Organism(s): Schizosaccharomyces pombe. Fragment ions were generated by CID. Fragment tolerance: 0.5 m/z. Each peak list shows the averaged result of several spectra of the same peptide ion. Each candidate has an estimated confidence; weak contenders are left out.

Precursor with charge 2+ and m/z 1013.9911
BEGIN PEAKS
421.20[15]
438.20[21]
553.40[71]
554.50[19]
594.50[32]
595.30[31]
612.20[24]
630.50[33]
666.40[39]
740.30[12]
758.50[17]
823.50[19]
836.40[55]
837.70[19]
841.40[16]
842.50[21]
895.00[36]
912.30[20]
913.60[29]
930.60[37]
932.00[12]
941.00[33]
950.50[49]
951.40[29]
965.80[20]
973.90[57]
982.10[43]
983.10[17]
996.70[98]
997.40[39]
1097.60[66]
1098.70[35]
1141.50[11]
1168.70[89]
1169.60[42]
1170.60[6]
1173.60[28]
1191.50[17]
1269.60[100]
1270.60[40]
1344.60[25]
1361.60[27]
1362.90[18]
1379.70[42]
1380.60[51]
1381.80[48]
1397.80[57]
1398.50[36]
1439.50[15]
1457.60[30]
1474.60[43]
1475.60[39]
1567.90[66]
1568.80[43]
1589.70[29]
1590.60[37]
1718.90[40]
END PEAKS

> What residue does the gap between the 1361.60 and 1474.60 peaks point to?
Taking the difference yields 113.00, in agreement with leucine or isoleucine (L/I), residue mass 113.08.

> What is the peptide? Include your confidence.
#1 TTQEGIQTAM[+15.9949]NGLLDQYK (0.99)

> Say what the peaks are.
1269.60 y11 | 1168.70 y10 | 553.40 y4 | 1097.60 y9 | 1567.90 y14 | 1397.80 y12 | 836.40 y7 | 950.50 y8 | 1568.80 y14 M+1 | 1474.60 b14 | 1169.60 y10 M+1 | 1270.60 y11 M+1 | 666.40 y5 | 1475.60 b14 M+1 | 930.60 b9 | 1098.70 y9 M+1 | 630.50 b6 | 951.40 y8 M+1 | 1589.70 b15 | 1173.60 b11-H2O | 1361.60 b13 | 1344.60 b13-NH3 | 612.20 b6-H2O | 438.20 y3 | 842.50 b8-NH3 | 554.50 y4 M+1 | 1191.50 b11 | 758.50 b7 | 841.40 b8-H2O | 421.20 y3-NH3 | 740.30 b7-H2O

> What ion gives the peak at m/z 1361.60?
The signal at m/z 1361.60 corresponds to b13, namely the first 13 residues (TTQEGIQTAMNGL), charge 1+.

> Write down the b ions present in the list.
b6, b7, b9, b11, b13, b14 and b15.

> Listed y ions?
y3, y4, y5, y7, y8, y9, y10, y11, y12 and y14.